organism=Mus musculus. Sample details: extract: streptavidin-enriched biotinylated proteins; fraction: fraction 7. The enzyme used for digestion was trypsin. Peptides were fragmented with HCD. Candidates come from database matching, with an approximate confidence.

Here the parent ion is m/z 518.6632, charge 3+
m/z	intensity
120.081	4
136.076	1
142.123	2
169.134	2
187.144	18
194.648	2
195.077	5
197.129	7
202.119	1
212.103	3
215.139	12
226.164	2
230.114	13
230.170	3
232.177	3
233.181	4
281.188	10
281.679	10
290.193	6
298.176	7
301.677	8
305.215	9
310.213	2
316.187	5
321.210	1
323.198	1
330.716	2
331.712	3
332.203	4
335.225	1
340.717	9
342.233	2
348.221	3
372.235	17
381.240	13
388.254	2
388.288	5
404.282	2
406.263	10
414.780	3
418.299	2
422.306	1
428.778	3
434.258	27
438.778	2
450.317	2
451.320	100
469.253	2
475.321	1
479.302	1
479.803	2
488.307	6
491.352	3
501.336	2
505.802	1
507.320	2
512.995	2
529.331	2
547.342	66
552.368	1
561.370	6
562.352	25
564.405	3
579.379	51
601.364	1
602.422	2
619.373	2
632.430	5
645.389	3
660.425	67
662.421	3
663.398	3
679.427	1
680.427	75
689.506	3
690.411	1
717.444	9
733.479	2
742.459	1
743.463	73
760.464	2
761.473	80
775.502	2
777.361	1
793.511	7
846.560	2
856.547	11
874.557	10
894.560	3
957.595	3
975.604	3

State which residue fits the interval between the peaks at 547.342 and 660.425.
Gap: 113.083 | Match: leucine or isoleucine (L/I) | Residue mass: 113.084

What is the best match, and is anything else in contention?
1. [TMTpro]-ELITITQK[TMTpro], 99%

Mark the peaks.
451.320 y1, 761.473 b4, 680.427 y3, 743.463 b4-H2O, 660.425 b3, 547.342 b2, 579.379 y2, 434.258 b1, 562.352 y2-NH3, 187.144 int IT-CO, 230.114 int TQ, 215.139 int IT, 856.547 b5-H2O, 281.679 y2-NH3(2+), 874.557 b5, 406.263 a1, 340.717 y3(2+), 305.215 intact tag, 197.129 int IT-H2O, 793.511 y4, 298.176 int TIT-H2O, 290.193 y2(2+), 561.370 y2-H2O, 316.187 int TIT, 632.430 a3, 332.203 y3-NH3(2+), 662.421 y3-H2O, 894.560 y5, 975.604 b6, 212.103 int TQ-H2O, 663.398 y3-NH3, 957.595 b6-H2O, 331.712 y3-H2O(2+), 438.778 y5-H2O(2+), 846.560 a5, 226.164 y1(2+), 388.254 y4-H2O(2+), 733.479 a4, 775.502 y4-H2O, 529.331 b2-H2O, 202.119 int TQ-CO

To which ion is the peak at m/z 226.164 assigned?
Peak m/z 226.164 -> y1(2+): the last residue (K), charge 2+.

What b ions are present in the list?
b1, b2, b3, b4, b5 and b6.

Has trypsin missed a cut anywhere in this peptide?
None.

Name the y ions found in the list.
y1, y2, y3, y4 and y5.